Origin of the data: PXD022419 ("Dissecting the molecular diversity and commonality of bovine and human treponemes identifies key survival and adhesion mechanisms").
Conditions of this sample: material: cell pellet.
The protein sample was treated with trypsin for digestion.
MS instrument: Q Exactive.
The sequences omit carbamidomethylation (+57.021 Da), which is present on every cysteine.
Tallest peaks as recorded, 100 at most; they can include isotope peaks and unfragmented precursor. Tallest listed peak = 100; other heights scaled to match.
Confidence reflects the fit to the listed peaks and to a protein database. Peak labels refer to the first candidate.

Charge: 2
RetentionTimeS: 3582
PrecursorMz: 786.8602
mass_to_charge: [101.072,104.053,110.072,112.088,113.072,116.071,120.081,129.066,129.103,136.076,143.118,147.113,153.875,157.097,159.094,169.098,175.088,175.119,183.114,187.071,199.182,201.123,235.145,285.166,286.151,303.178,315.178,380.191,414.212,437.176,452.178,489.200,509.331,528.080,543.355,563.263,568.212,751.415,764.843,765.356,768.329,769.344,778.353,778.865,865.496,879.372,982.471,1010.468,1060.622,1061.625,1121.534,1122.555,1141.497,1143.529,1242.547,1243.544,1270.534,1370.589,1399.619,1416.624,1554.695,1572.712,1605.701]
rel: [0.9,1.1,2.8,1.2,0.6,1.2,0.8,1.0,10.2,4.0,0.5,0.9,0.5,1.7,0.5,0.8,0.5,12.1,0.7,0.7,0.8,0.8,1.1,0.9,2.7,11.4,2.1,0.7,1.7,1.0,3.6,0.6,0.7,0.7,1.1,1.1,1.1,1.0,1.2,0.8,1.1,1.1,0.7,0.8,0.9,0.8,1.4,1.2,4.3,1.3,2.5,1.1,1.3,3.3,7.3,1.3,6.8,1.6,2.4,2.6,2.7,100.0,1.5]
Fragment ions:
175.12 → y1 +R
303.18 → y2 +Q
563.26 → y4 +ME
1121.53 → y9
1416.62 → y12 +TGD[Cation:Na]
157.10 → b2 +GV
452.18 → b5 +TGD[Cation:Na]
1010.47 → b10
1141.50 → b11 +M
1270.53 → b12 +E
285.17 → y2-18
286.15 → y2-17
414.21 → y3-18
1399.62 → y12-17
879.37 → b9-18
129.10 → a2
982.47 → a10
1242.55 → a12
778.35 → prec-17^2
1572.71 → prec
101.07 → imm Q
104.05 → imm M
112.09 → imm R-17
1243.54 → a12 M+1
ID: GVTGDNMLSLMEQR plus a sodium ion in place of a proton (+21.982 Da), site not determined (very weak)
Observed mass: 1571.706 Da